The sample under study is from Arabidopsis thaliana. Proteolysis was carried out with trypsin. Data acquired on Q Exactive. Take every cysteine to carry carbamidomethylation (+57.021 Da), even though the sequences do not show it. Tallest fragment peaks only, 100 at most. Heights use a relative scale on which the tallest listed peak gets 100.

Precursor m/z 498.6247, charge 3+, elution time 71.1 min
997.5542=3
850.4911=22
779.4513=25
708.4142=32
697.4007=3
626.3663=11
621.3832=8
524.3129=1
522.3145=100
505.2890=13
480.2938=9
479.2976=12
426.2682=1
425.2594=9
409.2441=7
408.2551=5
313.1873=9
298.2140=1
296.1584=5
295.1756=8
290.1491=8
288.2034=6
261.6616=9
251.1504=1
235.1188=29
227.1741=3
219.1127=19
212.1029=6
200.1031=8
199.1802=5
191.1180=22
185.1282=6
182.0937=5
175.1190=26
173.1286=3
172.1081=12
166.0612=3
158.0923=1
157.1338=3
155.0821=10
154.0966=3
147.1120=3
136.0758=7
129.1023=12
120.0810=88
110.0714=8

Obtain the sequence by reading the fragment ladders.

A precursor at m/z 498.6247 with charge 3+ means a neutral mass of 1492.852 Da.

We read the y series from the C-terminus, starting from water plus a proton (19.018):
y1 175.1190: +156.1012 = R
y2 288.2034: +113.0844 = L/I
y3 425.2594: +137.0560 = H
y4 522.3145: +97.0551 = P
y5 621.3832: +99.0687 = V
y6 708.4142: +87.0310 = S
y7 779.4513: +71.0371 = A
y8 850.4911: +71.0398 = A
y9 997.5542: +147.0631 = F
How far from the last y ion to MH+? 496.31 = a gap, not read here

For the b series, read from the N-terminus and start from a proton (1.007):
b2 200.1031: +199.0958 = a gap (could be A + Q, in either order)
b3 313.1873: +113.0842 = L/I
b4 426.2682: +113.0809 = L/I

b 426.2682 plus y 997.5542 differs from the neutral mass plus two protons by 71.04 = A

Reading, N- to C-terminus: <199.0958>LLAFAASVPHLR (unresolved stretches are given as masses). L is written for L/I.

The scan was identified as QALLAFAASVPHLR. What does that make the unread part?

199.0958 Da is QA, whose residues add up to 199.096.
Its calculated mass is 1492.851 Da, and the precursor gives 1492.852.

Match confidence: 99%
Peak identities: {"175.1190": "y1 +R", "288.2034": "y2 +L", "425.2594": "y3 +H", "522.3145": "y4 +P", "261.6616": "y4++", "621.3832": "y5 +V", "708.4142": "y6 +S", "779.4513": "y7 +A", "850.4911": "y8 +A", "997.5542": "y9 +F", "200.1031": "b2 +QA", "313.1873": "b3 +L", "426.2682": "b4 +L", "158.0923": "y1-NH3", "505.2890": "y4-NH3", "182.0937": "b2-H2O", "295.1756": "b3-H2O", "296.1584": "b3-NH3", "409.2441": "b4-NH3", "479.2976": "b5-H2O", "626.3663": "b6-H2O", "697.4007": "b7-H2O", "172.1081": "a2", "157.1338": "internal-AL-CO", "185.1282": "internal-AL", "191.1180": "internal-AF-CO", "199.1802": "internal-LL-CO", "219.1127": "internal-AF", "227.1741": "internal-LL", "235.1188": "internal-PH", "251.1504": "internal-HL", "290.1491": "internal-AFA", "298.2140": "internal-ALL", "110.0714": "H immonium", "120.0810": "F immonium"}